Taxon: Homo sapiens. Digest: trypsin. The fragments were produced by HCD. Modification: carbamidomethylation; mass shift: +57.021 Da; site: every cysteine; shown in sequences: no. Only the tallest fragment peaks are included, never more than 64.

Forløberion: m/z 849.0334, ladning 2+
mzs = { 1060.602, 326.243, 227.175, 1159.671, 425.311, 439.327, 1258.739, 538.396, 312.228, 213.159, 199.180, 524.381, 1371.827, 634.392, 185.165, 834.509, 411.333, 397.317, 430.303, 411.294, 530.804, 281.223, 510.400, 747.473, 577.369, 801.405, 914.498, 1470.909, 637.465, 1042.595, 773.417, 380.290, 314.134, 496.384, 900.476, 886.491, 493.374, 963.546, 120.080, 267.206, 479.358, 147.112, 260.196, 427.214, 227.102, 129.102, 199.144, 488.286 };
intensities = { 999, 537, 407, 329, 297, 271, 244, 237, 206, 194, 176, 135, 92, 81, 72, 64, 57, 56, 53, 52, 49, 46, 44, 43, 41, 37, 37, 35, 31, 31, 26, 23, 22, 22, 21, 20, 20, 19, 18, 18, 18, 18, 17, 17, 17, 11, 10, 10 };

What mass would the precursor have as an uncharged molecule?
1696.052 Da [(m/z − 1.00728) × 2].

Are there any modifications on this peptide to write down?
No, none to report.

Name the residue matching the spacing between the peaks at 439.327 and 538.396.
The spacing comes out at 99.069. That corresponds to valine (V), residue mass 99.068.

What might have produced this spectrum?
LIVIVVPESLGFGLLK [0.99]

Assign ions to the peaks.
| m/z | ion |
|---|---|
| 120.08 | imm. F |
| 129.10 | y(1)-H2O |
| 147.11 | y(1) |
| 185.17 | IV-CO internal |
| 199.14 | VV internal |
| 199.18 | a(2) |
| 213.16 | IV internal |
| 227.10 | PE internal |
| 227.18 | b(2) |
| 260.20 | y(2) |
| 312.23 | VIV internal |
| 314.13 | PES internal |
| 326.24 | b(3) |
| 411.29 | VIVV internal |
| 411.33 | a(4) |
| 425.31 | IVIV internal |
| 430.30 | y(4) |
| 439.33 | b(4) |
| 510.40 | a(5) |
| 530.80 | y(10)++ |
| 538.40 | b(5) |
| 577.37 | y(5) |
| 634.39 | y(6) |
| 637.47 | b(6) |
| 747.47 | y(7) |
| 834.51 | y(8) |
| 963.55 | y(9) |
| 1042.60 | y(10)-H2O |
| 1060.60 | y(10) |
| 1159.67 | y(11) |
| 1258.74 | y(12) |
| 1371.83 | y(13) |

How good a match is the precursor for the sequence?
The theoretical m/z is 849.0342, which gives an error of -1.0 ppm.

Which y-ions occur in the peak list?
y1, y2, y4, y5, y6, y7, y8, y9, y10, y11, y12 and y13.

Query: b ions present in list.
b2, b3, b4, b5 and b6.